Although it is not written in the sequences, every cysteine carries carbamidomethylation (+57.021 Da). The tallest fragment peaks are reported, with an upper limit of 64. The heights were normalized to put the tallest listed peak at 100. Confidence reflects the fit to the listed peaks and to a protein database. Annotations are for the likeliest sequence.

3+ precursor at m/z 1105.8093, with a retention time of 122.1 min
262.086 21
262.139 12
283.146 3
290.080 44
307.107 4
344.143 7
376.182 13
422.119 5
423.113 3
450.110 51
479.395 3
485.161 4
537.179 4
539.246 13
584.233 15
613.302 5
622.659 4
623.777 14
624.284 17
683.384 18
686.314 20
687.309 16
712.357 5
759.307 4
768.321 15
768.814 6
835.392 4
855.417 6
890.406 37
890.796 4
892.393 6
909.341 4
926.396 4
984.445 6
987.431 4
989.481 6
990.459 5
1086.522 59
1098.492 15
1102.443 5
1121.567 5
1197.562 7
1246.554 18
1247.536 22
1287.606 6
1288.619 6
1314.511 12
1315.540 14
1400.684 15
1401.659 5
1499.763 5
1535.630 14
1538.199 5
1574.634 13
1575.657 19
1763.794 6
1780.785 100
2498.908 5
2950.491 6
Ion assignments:
262.139: y2
376.182: y3
539.246: y4
686.314: y5
890.406: y7
989.481: y8
1086.522: y9
1246.554: y10
623.777: y10++
1535.630: y12
768.321: y12++
1780.785: b16
1315.540: b23++
759.307: y12-H2O++
262.086: internal-CE-CO
290.080: internal-CE
450.110: internal-CEC
624.284: y10++ iso1
Interpretation: GVCENGVCINMVGSFRCECPVGFFYNDK
Estimated probability: 90%
Modified residues: only the fixed ones; Formula: C141H211N39O44S5; Theoretical neutral mass: 3314.4076 Da; Source protein: Fibrillin-1 (FBN1, P35555); Position in protein: 1775-1802; Organism: Homo sapiens; Neutral mass: 3314.406 Da

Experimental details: In terms of species, the sample is from Homo sapiens. The sample: material: omental adipose tissue; method: label-free, Q Exactive. Fragmentation technique: HCD.